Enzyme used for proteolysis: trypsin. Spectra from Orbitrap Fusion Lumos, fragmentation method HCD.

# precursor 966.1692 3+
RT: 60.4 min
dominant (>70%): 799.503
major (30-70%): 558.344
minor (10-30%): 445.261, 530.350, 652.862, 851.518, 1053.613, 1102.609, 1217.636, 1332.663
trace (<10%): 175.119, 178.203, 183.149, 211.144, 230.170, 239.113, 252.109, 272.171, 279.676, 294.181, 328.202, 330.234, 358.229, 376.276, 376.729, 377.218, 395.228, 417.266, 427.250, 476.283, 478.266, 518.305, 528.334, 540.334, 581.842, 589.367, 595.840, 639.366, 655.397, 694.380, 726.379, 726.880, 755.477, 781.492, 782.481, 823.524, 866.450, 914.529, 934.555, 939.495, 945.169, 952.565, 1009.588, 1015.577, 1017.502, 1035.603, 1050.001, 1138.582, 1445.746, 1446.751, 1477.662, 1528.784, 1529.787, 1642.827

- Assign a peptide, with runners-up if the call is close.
  - [+229.1629]-QSLPPVTTHNM[+15.9949]IDDSTDPILSTIR (0.99)

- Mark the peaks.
  175.119	y1
183.149	internal LP-28
211.144	internal LP
230.170	intact tag
239.113	internal TH
252.109	internal HN
294.181	internal PPV
330.234	a1
358.229	b1
395.228	internal SLPP
417.266	a2
427.250	b2-18
445.261	b2
476.283	y4
530.350	a3
540.334	b3-18
558.344	b3
589.367	y5
595.840	b9(2+)
652.862	b10(2+)
655.397	b4
726.379	b11(2+)
726.880	b11(2+) 13C
781.492	y7-18
782.481	y7-17
799.503	y7
823.524	a6
851.518	b6
914.529	y8
934.555	b7-18
952.565	b7
1015.577	y9
1035.603	b8-18
1053.613	b8
1102.609	y10
1217.636	y11
1332.663	y12
1445.746	y13
1446.751	y13 13C
1528.784	y14-64
1529.787	y14-64 13C
1642.827	y15-64

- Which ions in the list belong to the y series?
  y1, y4, y5, y7, y8, y9, y10, y11, y12 and y13.

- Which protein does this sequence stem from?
  Glycogen [starch] synthase, liver (Gys2, Q8VCB3), residues 438 to 461.

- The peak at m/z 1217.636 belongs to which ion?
  That's y11 at m/z 1217.636, in other words the last 11 residues (DSTDPILSTIR), charge 1+.